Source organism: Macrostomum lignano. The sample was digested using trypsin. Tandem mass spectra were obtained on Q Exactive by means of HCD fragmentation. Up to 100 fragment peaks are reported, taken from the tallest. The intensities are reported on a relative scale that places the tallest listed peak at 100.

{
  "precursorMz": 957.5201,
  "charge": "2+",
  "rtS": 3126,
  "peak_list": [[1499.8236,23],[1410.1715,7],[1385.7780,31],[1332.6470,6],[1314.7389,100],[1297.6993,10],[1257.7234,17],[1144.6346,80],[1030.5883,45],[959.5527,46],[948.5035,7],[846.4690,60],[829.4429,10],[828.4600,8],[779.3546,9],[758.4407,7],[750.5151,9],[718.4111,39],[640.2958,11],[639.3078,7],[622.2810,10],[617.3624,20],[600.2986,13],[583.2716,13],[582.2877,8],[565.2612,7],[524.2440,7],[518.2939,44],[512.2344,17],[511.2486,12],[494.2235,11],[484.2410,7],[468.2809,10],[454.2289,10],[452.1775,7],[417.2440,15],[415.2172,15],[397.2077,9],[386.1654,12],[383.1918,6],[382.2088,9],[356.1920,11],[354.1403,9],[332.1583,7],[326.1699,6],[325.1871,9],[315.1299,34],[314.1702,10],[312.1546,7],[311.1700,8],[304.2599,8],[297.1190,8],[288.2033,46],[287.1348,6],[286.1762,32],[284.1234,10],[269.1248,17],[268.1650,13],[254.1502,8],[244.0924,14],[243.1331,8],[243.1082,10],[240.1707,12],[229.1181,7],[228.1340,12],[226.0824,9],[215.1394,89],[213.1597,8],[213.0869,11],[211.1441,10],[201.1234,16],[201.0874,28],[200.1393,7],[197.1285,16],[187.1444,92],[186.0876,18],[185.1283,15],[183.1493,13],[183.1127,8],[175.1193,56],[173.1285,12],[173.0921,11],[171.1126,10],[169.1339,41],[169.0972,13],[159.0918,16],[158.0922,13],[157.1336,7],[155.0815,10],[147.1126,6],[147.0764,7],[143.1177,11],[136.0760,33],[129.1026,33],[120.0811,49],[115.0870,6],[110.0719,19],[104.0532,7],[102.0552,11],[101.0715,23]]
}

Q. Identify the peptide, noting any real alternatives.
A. TLAENAGLNAIQTVTELR
Confidence: very high, 99%

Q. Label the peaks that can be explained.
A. y12 at 1314.7389, a2 at 187.1444, b2 at 215.1394, y10 at 1144.6346, y7 at 846.4690, y1 at 175.1193, y2 at 288.2033, y8 at 959.5527, y9 at 1030.5883, y4 at 518.2939, y6 at 718.4111, internal AEN at 315.1299, b3 at 286.1762, y13 at 1385.7780, internal AE at 201.0874, y14 at 1499.8236, imm(Q) at 101.0715, y5 at 617.3624, internal NA at 186.0876, b5-NH3 at 512.2344, y11 at 1257.7234, b2-H2O at 197.1285, internal TV at 201.1234, internal LA at 185.1283, y3 at 417.2440, b4 at 415.2172, internal EN at 244.0924, b6-NH3 at 583.2716, b6 at 600.2986, b3-H2O at 268.1650, y1-NH3 at 158.0922, internal LN at 228.1340, internal AENA at 386.1654, internal TV-CO at 173.1285, b5-H2O at 511.2486, b7-NH3 at 640.2958, internal AE-CO at 173.0921, imm(E) at 102.0552, internal NAGL at 356.1920, internal GL-CO at 143.1177, internal LAE at 314.1702, y7-NH3 at 829.4429, internal NAG at 243.1082, internal GL at 171.1126, internal EN-H2O at 226.0824, b4-H2O at 397.2077, y7-H2O at 828.4600, internal AEN-H2O at 297.1190, b6-H2O at 582.2877, internal EL at 243.1331, internal TV-H2O at 183.1127, internal LA-CO at 157.1336, internal LN-CO at 200.1393, b7-H2O at 639.3078

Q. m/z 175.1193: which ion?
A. The annotation at m/z 175.1193 is y1, which stands for the last residue (R), charge 1+.

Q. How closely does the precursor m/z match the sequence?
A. The deviation from the calculated m/z of 957.5182 is +2.0 ppm.